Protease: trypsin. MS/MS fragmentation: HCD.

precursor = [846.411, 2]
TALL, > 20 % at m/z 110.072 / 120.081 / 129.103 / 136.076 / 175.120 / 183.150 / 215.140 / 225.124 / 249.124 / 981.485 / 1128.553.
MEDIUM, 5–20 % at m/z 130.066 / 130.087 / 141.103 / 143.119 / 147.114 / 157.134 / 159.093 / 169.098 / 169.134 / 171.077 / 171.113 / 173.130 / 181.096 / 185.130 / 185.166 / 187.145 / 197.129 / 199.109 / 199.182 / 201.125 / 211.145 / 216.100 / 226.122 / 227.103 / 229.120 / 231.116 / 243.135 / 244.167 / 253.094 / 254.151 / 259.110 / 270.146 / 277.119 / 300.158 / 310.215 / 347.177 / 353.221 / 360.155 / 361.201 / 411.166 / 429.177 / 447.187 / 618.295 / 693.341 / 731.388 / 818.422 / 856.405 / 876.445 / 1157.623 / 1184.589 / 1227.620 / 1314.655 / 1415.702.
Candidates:
* EFTSVFYSLQEWR, probability 99%
PTMs: none | Theoretical neutral mass: 1690.7991 Da | Explained intensity: 39% | Neutral mass: 1690.807 Da | Stretches of unproven order: E1-F2, L9-E11
Assigned peaks: immonium F 120.081 | y8 1128.553 | immonium Y 136.076 | y1 175.120 | y7 981.485 | a2 249.124 | y6 818.422 | immonium W 159.093 | b2 277.119 | y10 1314.655 | y9 1227.620 | y2 361.201 | b3-H2O 360.155 | y5 731.388 | y11 1415.702 | b4-H2O 447.187 | b2-H2O 259.110